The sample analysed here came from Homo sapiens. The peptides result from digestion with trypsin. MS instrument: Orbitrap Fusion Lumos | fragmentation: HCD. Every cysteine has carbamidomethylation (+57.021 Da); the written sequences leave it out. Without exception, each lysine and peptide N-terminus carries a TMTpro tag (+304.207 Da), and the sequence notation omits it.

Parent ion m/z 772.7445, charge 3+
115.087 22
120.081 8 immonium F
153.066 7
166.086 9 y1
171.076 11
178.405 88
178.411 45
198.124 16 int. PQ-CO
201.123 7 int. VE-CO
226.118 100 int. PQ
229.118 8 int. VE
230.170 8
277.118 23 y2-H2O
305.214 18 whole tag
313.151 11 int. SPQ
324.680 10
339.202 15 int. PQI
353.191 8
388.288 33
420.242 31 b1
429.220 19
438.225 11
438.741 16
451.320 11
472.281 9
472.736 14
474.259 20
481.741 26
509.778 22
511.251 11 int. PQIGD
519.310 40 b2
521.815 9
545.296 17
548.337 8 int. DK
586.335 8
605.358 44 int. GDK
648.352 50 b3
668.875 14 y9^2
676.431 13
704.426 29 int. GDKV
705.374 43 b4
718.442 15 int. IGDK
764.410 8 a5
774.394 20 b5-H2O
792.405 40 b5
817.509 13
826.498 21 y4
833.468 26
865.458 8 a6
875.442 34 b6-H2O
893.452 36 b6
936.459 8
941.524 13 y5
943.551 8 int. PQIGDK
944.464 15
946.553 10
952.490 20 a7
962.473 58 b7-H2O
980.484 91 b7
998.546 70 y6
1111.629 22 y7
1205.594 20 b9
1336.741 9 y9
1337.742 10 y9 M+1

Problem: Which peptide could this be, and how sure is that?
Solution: DVEGSTSPQIGDKVEF [99%]